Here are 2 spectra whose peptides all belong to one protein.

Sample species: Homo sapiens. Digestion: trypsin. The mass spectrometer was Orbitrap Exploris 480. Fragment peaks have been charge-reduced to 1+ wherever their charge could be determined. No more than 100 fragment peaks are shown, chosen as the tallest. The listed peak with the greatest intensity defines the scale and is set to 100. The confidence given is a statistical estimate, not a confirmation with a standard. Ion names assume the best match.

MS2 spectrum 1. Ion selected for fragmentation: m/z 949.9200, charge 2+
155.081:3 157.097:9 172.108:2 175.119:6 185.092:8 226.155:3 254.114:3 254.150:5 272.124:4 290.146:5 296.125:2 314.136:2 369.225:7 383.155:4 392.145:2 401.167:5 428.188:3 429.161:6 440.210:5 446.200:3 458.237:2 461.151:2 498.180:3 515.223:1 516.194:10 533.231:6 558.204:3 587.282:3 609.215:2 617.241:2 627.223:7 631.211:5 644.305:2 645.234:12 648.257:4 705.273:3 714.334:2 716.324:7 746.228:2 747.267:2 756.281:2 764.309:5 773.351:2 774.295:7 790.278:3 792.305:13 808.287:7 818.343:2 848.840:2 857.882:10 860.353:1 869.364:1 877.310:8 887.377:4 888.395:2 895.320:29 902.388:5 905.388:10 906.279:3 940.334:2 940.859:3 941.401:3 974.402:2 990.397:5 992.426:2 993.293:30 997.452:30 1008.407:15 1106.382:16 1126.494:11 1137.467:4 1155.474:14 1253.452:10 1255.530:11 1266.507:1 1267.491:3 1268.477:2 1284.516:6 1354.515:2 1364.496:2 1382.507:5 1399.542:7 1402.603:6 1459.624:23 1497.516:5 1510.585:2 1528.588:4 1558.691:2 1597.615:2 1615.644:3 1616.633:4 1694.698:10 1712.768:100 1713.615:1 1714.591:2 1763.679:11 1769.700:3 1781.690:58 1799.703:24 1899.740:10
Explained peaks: 175.119 is y1+ +R | 369.225 is y3+ +PP | 714.334 is y6+ +NC(cam)A | 997.452 is y9+ +PGE | 1126.494 is y10+ +E | 1255.530 is y11+ +E | 1402.603 is y12+ +F | 1459.624 is y13+ +G | 1558.691 is y14+ +V | 1712.768 is y16+ +PG | 440.210 is b5+ | 644.305 is b7+ +GF | 773.351 is b8+ +E | 902.388 is b9+ +E | 941.401 is p-NH3++ | 254.150 is int PGV | 458.237 is int PGVGF | 587.282 is int PGVGFE
Candidate peptides:
1. GEPGVGFEEPGENC(cam)APPR, probability 99%

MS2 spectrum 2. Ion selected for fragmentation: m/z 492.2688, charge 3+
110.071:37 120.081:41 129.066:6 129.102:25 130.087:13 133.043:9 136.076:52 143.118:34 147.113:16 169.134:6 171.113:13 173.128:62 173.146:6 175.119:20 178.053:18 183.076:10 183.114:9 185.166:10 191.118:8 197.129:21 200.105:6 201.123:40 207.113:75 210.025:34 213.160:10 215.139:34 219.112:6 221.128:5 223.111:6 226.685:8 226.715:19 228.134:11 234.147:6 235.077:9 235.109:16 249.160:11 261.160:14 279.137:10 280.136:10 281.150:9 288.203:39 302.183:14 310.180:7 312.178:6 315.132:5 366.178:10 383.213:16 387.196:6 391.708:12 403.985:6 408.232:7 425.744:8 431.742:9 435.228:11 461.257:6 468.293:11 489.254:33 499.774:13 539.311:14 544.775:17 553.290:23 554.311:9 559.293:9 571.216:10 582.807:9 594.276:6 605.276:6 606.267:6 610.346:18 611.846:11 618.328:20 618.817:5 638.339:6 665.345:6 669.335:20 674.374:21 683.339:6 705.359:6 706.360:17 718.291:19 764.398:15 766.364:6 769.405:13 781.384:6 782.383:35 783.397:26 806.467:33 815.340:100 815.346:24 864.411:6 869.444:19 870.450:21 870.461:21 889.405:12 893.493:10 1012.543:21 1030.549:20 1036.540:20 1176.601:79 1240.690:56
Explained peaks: 175.119 is y1+ +R | 312.178 is y2+ +H | 383.213 is y3+ +A | 539.311 is y5+ +GV | 610.346 is y6+ +A | 806.467 is y8+ +PV | 893.493 is y9+ +S | 1030.549 is y10+ +H | 1240.690 is y12+ +PL | 235.109 is b2+ +SF | 669.335 is b6+ | 1012.543 is y10-H2O+ | 611.846 is y12-H2O++ | 207.113 is a2+ | 228.134 is int VAG | 110.071 is immonium H | 120.081 is immonium F
Candidate peptides:
1. SFPLHSPVAGVAHR, probability 99%

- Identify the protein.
  Neuralized-like protein 4 (NEURL4, Q96JN8).